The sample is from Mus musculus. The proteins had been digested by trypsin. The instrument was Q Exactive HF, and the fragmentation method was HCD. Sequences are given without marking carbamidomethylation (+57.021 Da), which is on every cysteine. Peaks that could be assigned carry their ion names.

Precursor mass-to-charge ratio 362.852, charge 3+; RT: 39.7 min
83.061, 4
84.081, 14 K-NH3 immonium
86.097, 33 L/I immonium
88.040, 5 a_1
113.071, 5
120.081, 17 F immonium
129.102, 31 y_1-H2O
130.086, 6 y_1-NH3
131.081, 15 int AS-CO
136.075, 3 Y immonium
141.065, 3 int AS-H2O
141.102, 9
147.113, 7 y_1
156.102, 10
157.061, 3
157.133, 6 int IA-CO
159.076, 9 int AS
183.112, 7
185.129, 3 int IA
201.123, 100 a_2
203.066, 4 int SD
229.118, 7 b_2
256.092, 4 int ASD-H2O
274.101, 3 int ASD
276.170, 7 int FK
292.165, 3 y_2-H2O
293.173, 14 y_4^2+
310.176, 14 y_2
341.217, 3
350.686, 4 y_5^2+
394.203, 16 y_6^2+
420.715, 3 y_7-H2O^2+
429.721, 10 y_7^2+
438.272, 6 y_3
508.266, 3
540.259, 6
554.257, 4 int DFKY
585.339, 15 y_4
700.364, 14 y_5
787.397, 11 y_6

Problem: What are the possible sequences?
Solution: DIASDFKYK
Estimated probability: 99%

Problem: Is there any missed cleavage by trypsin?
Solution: No cut occurred after K7, so the count is 1.

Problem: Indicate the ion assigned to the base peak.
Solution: mz=201.123; ion=a_2; description=the first 2 residues (DI), charge 1+, minus CO

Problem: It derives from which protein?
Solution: Nebulin (Neb, A0A571BF58), residues 2296 to 2304.

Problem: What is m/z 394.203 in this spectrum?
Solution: Peak m/z 394.203 -> y_6^2+: the last 6 residues (SDFKYK), charge 2+.